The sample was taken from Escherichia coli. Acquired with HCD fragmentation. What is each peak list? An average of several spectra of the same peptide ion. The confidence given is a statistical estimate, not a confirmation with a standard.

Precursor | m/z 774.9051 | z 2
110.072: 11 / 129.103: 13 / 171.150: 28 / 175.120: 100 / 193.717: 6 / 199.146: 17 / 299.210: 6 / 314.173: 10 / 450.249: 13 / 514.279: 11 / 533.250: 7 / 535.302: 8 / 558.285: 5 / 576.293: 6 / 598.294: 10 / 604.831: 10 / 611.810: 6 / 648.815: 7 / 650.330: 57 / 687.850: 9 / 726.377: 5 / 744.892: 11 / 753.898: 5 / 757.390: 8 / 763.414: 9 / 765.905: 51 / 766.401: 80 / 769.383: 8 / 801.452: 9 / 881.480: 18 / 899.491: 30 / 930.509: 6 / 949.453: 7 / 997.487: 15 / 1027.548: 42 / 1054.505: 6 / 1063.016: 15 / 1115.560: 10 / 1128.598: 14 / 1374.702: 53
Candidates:
1. IGGVAHDLPRGWDR [99%]
Modified residues: none
Elemental formula: C68H105N23O19
Calculated mass: 1547.7957 Da
Bond coverage: 7 of 13
Order not fixed by the main ion series: I1-V4, P9-R10, G11-D13
Annotated peaks: y1 at 175.120, y4 at 533.250, y7 at 899.491, y7++ at 450.249, y9++ at 576.293, y10++ at 611.810, b6 at 535.302, b7 at 650.330, b8 at 763.414, b13 at 1374.702, b13++ at 687.850, y6-NH3 at 769.383, y7-H2O at 881.480, y8-NH3 at 997.487, precursor-H2O++ at 765.905, precursor-NH3++ at 766.401, imm H at 110.072